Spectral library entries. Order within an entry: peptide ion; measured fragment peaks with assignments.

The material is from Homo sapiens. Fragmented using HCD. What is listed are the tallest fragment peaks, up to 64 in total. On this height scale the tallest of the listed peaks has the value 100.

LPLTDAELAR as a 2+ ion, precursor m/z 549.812
110.0719	4	?
115.0874	2	?
120.0812	3	?
129.1027	16	?
136.0762	6	?
147.1132	2	?
157.1341	2	?
158.0926	4	y1-NH3
159.0769	3	?
159.1130	3	?
175.1193	19	y1
183.1496	75	a2
185.1652	14	?
187.1444	2	internal LT-CO
211.1445	44	b2
213.1603	4	?
215.1395	3	internal LT
217.0821	2	internal TD
226.1190	6	?
227.1035	2	?
229.1299	2	y2-NH3
246.1560	3	y2
268.1666	2	?
294.1830	4	internal PLT-H2O
302.1469	4	?
306.2182	2	b3-H2O
312.1927	7	internal PLT
316.1138	2	internal DAE
322.1762	2	?
324.2290	2	b3
342.2154	3	y3-NH3
359.2407	15	y3
383.2212	3	?
409.2083	3	?
427.2201	5	internal PLTD
433.1862	2	?
435.7377	2	y8-H2O++
484.2649	23	y9-H2O++
488.2847	8	y4
493.2702	18	y9++
514.2439	2	?
531.2693	2	?
532.2567	3	?
541.3084	2	?
546.2805	7	?
559.3210	63	y5
657.3207	3	y6-NH3
658.3424	4	?
674.3477	32	y6
697.3818	2	?
731.3696	4	?
757.3923	3	y7-H2O
758.3817	3	?
762.3516	8	?
775.3956	100	y7
785.3796	5	?
833.3899	4	?
870.4706	7	y8-H2O
883.4509	5	?
888.4802	50	y8
920.4212	7	?
985.5338	15	y9
991.4595	8	?
1104.5463	2	?
Match probability: 99%